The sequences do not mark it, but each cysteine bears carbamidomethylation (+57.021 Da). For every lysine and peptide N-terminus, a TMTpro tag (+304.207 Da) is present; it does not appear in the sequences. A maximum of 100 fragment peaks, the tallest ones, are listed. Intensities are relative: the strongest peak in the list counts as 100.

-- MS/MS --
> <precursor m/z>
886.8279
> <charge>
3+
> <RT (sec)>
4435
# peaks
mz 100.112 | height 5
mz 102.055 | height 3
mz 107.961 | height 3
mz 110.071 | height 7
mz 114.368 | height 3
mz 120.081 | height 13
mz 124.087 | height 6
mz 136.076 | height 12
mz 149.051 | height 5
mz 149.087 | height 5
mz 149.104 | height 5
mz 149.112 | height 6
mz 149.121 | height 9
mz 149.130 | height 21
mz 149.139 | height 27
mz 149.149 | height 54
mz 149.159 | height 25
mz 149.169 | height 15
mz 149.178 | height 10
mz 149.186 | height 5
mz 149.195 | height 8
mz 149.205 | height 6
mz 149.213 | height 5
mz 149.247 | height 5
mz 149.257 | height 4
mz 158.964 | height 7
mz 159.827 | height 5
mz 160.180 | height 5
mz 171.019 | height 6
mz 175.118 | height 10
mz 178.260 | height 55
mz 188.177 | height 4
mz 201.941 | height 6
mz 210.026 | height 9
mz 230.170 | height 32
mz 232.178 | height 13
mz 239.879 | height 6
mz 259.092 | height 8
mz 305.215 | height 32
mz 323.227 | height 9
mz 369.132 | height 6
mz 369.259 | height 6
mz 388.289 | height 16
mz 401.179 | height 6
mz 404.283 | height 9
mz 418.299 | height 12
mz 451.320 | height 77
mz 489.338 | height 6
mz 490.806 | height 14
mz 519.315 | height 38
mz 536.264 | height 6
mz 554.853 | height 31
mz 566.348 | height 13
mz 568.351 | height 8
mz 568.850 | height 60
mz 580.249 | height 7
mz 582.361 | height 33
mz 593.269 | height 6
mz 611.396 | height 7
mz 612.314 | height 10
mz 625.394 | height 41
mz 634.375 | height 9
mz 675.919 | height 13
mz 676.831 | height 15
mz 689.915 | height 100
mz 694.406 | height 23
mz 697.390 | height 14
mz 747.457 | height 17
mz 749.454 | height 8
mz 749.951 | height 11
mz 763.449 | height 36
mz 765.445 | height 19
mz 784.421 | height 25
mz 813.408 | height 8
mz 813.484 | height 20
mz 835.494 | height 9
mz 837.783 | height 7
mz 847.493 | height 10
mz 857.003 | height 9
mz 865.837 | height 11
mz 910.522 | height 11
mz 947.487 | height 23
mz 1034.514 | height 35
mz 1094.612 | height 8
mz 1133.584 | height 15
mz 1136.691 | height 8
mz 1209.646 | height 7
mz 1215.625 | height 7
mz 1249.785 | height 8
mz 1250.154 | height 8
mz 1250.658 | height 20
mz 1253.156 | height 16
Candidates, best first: {"KNEGVIEFVSYSDMK": "99%"}
Calculated mass: 2657.4556 Da
Error: +2.3 ppm
Intensity explained: 42%
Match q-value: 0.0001
From protein: Serine/arginine-rich splicing factor 4 (Srsf4, Q8VE97)
Interpreted peaks: 689.915 b7++ | 451.320 y1 | 568.850 b5++ | 625.394 b6++ | 519.315 b4++ | 763.449 b8++ | 1034.514 y6 | 582.361 y2 | 305.215 tag ion | 784.421 y4 | 947.487 y5 | 1133.584 y7 | 490.806 b3++ | 697.390 y3 | 120.081 imm F | 136.076 imm Y | 847.493 b10-H2O++ | 1249.785 b6 | 1136.691 b5 | 369.259 b1++ | 102.055 imm E

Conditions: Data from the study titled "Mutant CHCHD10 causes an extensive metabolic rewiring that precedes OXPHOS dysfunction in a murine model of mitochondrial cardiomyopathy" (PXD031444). Species of origin: Mus musculus. Experimental condition: material: heart. The peptides come from proteins digested with trypsin. Instrument used: Orbitrap Fusion Lumos. Fragmentation used: HCD.